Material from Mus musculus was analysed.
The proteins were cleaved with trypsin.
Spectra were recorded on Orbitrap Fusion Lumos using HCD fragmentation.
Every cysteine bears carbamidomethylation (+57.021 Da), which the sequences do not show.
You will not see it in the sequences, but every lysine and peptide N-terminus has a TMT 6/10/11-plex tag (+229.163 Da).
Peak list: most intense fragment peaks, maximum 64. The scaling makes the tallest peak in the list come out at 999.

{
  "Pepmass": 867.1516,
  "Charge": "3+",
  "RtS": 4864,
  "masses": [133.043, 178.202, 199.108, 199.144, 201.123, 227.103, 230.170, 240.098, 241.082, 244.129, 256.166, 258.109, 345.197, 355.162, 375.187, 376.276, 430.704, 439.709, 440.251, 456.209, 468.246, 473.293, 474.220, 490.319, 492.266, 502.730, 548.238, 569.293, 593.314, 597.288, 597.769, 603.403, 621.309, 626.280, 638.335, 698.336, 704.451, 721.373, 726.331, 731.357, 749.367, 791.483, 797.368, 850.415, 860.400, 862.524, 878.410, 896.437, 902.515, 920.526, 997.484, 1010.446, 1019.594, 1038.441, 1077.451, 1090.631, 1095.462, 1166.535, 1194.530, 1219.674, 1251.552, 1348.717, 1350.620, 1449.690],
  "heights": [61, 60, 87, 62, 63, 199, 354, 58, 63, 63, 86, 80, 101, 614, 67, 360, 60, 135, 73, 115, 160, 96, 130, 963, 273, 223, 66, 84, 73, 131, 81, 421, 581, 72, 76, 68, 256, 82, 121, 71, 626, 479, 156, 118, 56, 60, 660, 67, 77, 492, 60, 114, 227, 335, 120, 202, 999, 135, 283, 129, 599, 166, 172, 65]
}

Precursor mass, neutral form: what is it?
It comes to 2598.433 Da, via (m/z − 1.00728) × 3.

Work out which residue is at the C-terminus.
It is lysine (K).

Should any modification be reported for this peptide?
No modification to report.

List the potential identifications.
VGVVVTPEQIEEAVESTINK - strong, 90%

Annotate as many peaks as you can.
y2	490.319
internal PEQ	355.162
y6	920.526
y5	791.483
y3	603.403
y1	376.276
intact tag	230.170
y4	704.451
y7	1019.594
y8	1090.631
y10	1348.717
internal PEQI	468.246
internal PEQIE	597.288
y9	1219.674
internal PEQIEE	726.331
internal TPEQ	456.209
y2-NH3	473.293
internal GVV	256.166
y6-H2O	902.515

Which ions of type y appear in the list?
y1, y2, y3, y4, y5, y6, y7, y8, y9 and y10.

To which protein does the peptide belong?
Glutamine--tRNA ligase (Qars1, Q8BML9), residues 113 to 132.

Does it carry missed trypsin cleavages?
None were missed.